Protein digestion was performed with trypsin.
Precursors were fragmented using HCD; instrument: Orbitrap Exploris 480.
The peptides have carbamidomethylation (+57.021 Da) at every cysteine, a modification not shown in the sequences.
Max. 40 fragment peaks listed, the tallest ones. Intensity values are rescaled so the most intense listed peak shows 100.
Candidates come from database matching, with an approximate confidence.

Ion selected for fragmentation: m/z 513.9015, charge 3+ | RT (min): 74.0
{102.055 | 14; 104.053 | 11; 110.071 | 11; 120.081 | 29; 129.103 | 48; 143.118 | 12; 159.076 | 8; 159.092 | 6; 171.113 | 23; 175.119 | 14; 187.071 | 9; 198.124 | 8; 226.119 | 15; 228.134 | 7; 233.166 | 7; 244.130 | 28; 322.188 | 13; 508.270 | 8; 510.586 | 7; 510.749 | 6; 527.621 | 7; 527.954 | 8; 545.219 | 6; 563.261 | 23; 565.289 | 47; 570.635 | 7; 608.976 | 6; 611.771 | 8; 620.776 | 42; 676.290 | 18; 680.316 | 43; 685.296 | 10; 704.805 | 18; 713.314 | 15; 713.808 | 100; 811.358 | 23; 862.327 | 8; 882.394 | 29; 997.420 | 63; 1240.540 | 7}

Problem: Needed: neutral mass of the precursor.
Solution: (m/z − 1.00728) × 3 = 1538.683 Da.

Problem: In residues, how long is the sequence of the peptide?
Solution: 13 residues long.

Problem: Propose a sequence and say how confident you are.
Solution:
* IGEN[+0.9840]KDAMDGWFR | 99%

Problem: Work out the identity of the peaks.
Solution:
imm E 102.055
imm M 104.053
imm F 120.081
a2 143.118
int(GE-CO) 159.076
imm W 159.092
b2 171.113
y1 175.119
int(GE) 187.071
int(N[+0.9840]K) 244.130
y2 322.188
y3 508.270
y9²⁺ 563.261
y4 565.289
y10-H2O²⁺ 611.771
y10²⁺ 620.776
y11-H2O²⁺ 676.290
y5 680.316
y11²⁺ 685.296
y12-H2O²⁺ 704.805
y12²⁺ 713.808
y6 811.358
y7 882.394
y8 997.420
y10 1240.540

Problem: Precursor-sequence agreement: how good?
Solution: Error in ppm: +0.2 (calculated m/z 513.9014).

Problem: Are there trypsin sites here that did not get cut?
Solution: Uncut after K5; total 1.